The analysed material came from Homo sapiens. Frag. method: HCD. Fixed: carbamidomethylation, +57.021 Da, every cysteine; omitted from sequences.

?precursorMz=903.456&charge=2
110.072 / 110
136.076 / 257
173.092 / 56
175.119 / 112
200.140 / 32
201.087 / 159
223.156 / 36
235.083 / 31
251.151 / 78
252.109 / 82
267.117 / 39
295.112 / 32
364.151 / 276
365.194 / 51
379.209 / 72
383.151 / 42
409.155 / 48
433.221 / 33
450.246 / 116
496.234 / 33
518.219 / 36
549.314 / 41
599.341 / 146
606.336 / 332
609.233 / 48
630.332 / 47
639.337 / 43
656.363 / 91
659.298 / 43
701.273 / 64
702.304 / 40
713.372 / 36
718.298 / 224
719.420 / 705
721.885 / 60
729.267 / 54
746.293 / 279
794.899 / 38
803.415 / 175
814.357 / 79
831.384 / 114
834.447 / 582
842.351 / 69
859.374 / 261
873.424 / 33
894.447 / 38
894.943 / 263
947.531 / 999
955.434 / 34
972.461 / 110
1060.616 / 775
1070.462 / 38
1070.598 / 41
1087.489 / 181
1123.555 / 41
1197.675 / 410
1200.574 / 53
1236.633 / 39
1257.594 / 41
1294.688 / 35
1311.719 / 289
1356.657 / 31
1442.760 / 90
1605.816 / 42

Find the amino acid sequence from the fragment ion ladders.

Since the precursor at m/z 903.456 has charge 2+, its neutral mass is 1804.897 Da.

In the y series, reading runs from the C-terminus and begins at water plus a proton (19.018):
y1 175.119: +156.101 = R
y3 379.209: +204.090 = tentatively F + G, order unknown
y4 450.246: +71.037 = A
y5 549.314: +99.068 = V
y6 606.336: +57.022 = G
y7 719.420: +113.084 = L/I
y8 834.447: +115.027 = D
y9 947.531: +113.084 = L/I
y10 1060.616: +113.085 = L/I
y11 1197.675: +137.059 = H
y12 1311.719: +114.044 = N
y13 1442.760: +131.041 = M
y14 1605.816: +163.056 = Y
Last y ion to MH+: 200.09 = tentatively A + E, order unknown

b series from the N-terminal end, starting value H+ (1.007):
b2 201.087: +200.080 = tentatively A + E, order unknown
b3 364.151: +163.064 = Y
b5 609.233: +245.082 = tentatively M + N, order unknown
b6 746.293: +137.060 = H
b7 859.374: +113.081 = L/I
b8 972.461: +113.087 = L/I
b9 1087.489: +115.028 = D
b10 1200.574: +113.085 = L/I
b11 1257.594: +57.020 = G
b12 1356.657: +99.063 = V

So far the sequence reads [200.080]YMNHLLDLGVA[204.090]R, with masses in place of the unread parts. Mass does not tell L from I, so L stands for either.

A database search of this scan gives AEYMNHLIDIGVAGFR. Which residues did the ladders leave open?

Gap 200.080 -> AE (200.080)
Gap 204.090 -> GF (204.090)
Its calculated mass is 1804.893 Da, and the precursor gives 1804.897.

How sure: confident
What each peak is:
110.072,imm(H)
136.076,imm(Y)
173.092,a2
175.119,y1
201.087,b2
223.156,internal-HL-CO
251.151,internal-HL
252.109,internal-NH
267.117,internal-YM-CO
295.112,internal-YM
364.151,b3
365.194,internal-NHL
379.209,y3
383.151,internal-MNH
409.155,internal-YMN
433.221,y4-NH3
450.246,y4
496.234,internal-MNHL
549.314,y5
599.341,y11 2+
606.336,y6
609.233,b5
656.363,y12 2+
713.372,y13-NH3 2+
718.298,a6
719.420,y7
721.885,y13 2+
729.267,b6-NH3
746.293,b6
794.899,y14-NH3 2+
803.415,y14 2+
831.384,a7
834.447,y8
842.351,b7-NH3
859.374,b7
894.447,precursor-H2O 2+
894.943,precursor-NH3 2+
947.531,y9
955.434,b8-NH3
972.461,b8
1060.616,y10
1070.462,b9-NH3
1087.489,b9
1197.675,y11
1200.574,b10
1257.594,b11
1294.688,y12-NH3
1311.719,y12
1356.657,b12
1442.760,y13
1605.816,y14